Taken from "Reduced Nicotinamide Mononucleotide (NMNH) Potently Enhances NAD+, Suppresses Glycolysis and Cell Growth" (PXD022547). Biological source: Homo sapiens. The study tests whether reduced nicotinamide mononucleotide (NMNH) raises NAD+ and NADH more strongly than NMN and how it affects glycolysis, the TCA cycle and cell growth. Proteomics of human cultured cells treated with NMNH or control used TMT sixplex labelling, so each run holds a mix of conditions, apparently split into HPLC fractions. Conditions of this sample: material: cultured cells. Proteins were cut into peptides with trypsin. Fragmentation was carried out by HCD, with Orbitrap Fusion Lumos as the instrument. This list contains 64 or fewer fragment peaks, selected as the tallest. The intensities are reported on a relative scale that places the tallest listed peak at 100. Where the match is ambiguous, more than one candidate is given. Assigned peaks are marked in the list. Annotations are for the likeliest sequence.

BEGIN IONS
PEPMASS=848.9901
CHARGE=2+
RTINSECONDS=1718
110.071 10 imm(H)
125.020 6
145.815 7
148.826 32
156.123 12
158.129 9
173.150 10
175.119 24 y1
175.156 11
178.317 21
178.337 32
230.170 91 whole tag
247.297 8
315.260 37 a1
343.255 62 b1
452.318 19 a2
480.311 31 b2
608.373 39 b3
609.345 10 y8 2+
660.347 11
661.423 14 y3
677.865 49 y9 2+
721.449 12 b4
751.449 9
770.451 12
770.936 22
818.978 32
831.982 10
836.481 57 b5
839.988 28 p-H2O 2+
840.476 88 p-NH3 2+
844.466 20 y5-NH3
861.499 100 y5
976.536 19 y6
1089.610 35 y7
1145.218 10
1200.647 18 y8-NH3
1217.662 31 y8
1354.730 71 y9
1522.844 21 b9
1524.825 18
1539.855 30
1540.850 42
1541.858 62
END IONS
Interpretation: [TMT6plex]-LHQLDAEK[TMT6plex]ER
P(correct): 0.99
Chemical formula: C68[13C]8H127N19[15N]2O22 | Error: -1.0 ppm | Cleavages seen: 7 of 9 | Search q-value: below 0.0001 | Protein: Tripeptidyl-peptidase 2 (TPP2, P29144) | Location: 1060-1069 | Species: Homo sapiens | Order not fixed by the main ion series: A6-E7, K8-E9